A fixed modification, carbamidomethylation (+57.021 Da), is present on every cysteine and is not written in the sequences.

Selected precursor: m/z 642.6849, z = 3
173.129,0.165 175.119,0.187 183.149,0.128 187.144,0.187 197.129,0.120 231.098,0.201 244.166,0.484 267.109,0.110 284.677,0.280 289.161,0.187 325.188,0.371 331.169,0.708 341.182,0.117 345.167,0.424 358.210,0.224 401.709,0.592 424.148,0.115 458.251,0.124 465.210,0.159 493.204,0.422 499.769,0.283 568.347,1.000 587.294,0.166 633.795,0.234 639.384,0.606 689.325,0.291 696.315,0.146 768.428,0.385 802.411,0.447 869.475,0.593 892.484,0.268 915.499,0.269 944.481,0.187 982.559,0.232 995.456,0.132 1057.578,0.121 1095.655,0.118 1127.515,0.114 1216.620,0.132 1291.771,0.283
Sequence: AAPEEHPVLLTEAPLNPK
Probability: 0.99
Molecular formula: C87H140N22O27
Calculated mass: 1925.0258 Da
Mass error: +3.7 ppm
Measured neutral mass: 1925.033 Da
Fragment annotation: y_2 = 244.166, y_3 = 358.210, y_5 = 568.347, y_5++ = 284.677, y_6 = 639.384, y_7 = 768.428, y_8 = 869.475, y_9 = 982.559, y_12 = 1291.771, y_16++ = 892.484, b_9 = 944.481, b_10 = 1057.578, y_3-NH3 = 341.182, int. PV = 197.129, int. TE = 231.098, int. EH = 267.109, int. PLN = 325.188, int. PEEH = 493.204, int. PEEHPV = 689.325

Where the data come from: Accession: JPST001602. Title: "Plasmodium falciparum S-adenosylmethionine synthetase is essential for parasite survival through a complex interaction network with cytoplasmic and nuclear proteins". Sample details: organism: Plasmodium falciparum; strain: NF54; extract: streptavidin pull-down of biotinylated proteins; method: nanoLC-MS/MS Orbitrap Exploris 480 DDA positive mode. Digestion was done with trypsin. MS/MS fragmentation: HCD.